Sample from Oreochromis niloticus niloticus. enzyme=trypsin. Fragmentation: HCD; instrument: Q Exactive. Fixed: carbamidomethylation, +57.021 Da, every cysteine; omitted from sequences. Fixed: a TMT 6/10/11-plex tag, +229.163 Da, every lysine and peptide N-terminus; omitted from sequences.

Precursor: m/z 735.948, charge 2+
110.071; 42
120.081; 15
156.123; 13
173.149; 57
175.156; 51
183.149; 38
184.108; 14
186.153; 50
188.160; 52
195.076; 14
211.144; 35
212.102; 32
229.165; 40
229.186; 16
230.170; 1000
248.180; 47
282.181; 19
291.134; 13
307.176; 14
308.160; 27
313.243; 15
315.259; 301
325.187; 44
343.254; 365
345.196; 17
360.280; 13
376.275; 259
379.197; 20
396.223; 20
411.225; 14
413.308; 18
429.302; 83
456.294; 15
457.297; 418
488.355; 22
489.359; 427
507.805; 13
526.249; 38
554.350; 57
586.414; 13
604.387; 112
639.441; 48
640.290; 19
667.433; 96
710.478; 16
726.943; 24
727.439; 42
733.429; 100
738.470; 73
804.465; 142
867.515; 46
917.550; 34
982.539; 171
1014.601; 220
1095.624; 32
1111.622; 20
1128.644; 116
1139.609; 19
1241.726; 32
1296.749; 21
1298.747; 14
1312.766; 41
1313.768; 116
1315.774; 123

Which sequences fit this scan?
INPLAEDIK
How sure: very high, 99%

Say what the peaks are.
183.149: PL-CO internal
184.108: NP-CO internal
211.144: PL internal
212.102: NP internal
230.170: whole tag
282.181: PLA internal
315.259: a1
325.187: NPL internal
343.254: b1
376.275: y1
396.223: NPLA internal
411.225: PLAE internal
429.302: a2
457.297: b2
489.359: y2
507.805: y7++
526.249: PLAED internal
554.350: b3
604.387: y3
639.441: a4
667.433: b4
710.478: a5
726.943: prec-H2O++
727.439: prec-NH3++
733.429: y4
738.470: b5
804.465: y5
867.515: b6
917.550: y6
982.539: b7
1014.601: y7
1095.624: b8
1111.622: y8-NH3
1128.644: y8